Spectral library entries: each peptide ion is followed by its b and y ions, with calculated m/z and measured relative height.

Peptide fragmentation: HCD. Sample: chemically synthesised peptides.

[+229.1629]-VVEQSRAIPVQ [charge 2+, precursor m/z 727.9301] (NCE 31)
(147.0764, 46) <y1>,
(246.1448, 8) <y2>,
(329.2386, 69) <b1>,
(343.1976, 100) <y3>,
(428.3070, 23) <b2>,
(464.7743, 23) <b6^2>,
(500.2929, 15) <b7^2>,
(556.8349, 69) <b8^2>,
(557.3496, 38) <b3>,
(605.3613, 23) <b9^2>,
(654.8955, 62) <b10^2>,
(898.5105, 8) <y8>,
(1027.5531, 8) <y9>,
(1112.6625, 15) <b8>,
(1126.6215, 23) <y10>

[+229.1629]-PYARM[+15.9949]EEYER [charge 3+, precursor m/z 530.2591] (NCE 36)
(175.1190, 100) <y1>,
(304.1616, 6) <y2>,
(359.2159, 27) <b4^2>,
(467.2249, 31) <y3>,
(490.2863, 31) <b2>,
(497.2549, 9) <b6^2>,
(561.3234, 22) <b3>,
(561.7762, 10) <b7^2>,
(596.2675, 31) <y4>,
(643.3079, 9) <b8^2>,
(707.8292, 13) <b9^2>,
(725.3101, 26) <y5>,
(872.3455, 4) <y6>

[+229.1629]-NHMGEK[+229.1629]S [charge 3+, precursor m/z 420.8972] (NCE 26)
(241.1397, 38) <b2^2>,
(306.6599, 17) <b3^2>,
(335.1706, 21) <b4^2>,
(344.2131, 12) <b1>,
(390.7098, 15) <y5^2>,
(399.6919, 27) <b5^2>,
(463.3078, 21) <y2>,
(481.2720, 100) <b2>,
(592.3503, 8) <y3>,
(649.3718, 83) <y4>,
(780.4123, 10) <y5>

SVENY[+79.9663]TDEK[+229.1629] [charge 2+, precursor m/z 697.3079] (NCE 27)
(187.1077, 42) <b2>,
(316.1503, 20) <b3>,
(376.2757, 58) <y1>,
(430.1932, 10) <b4>,
(482.7149, 3) <y5^2>,
(505.3183, 46) <y2>,
(539.7364, 52) <y6^2>,
(604.2577, 78) <y7^2>,
(620.3453, 57) <y3>,
(653.7919, 5) <y8^2>,
(673.2229, 32) <b5>,
(721.3929, 100) <y4>,
(774.2706, 3) <b6>,
(889.2975, 3) <b7>,
(964.4226, 28) <y5>,
(1018.3401, 2) <b8>,
(1078.4656, 27) <y6>,
(1207.5082, 5) <y7>

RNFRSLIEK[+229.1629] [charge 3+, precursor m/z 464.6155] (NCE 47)
(271.1513, 36) <b2>,
(287.6641, 31) <b4^2>,
(331.1801, 21) <b5^2>,
(376.2757, 100) <y1>,
(387.7221, 7) <b6^2>,
(418.2197, 35) <b3>,
(505.3183, 78) <y2>,
(574.3209, 7) <b4>,
(618.4024, 19) <y3>,
(661.3528, 4) <b5>,
(818.5185, 8) <y5>,
(1016.5636, 5) <b8>

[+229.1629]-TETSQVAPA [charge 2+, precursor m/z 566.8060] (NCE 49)
(187.1077, 100) <y2>,
(258.1448, 4) <y3>,
(331.2179, 16) <b1>,
(460.2605, 37) <b2>,
(561.3082, 25) <b3>,
(648.3402, 32) <b4>,
(776.3987, 28) <b5>,
(875.4672, 3) <b6>

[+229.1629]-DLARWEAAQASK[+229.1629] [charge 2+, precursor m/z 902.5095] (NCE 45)
(345.1971, 100) <b1>,
(376.2757, 39) <y1>,
(458.2812, 53) <b2>,
(463.3078, 24) <y2>,
(529.3184, 41) <b3>,
(534.3448, 14) <y3>,
(662.4034, 10) <y4>,
(685.4194, 12) <b4>,
(730.4146, 8) <y11^2>,
(733.4406, 8) <y5>,
(804.4777, 8) <y6>,
(933.5203, 8) <y7>,
(1000.5413, 12) <b6>,
(1142.6156, 7) <b8>,
(1270.6742, 5) <b9>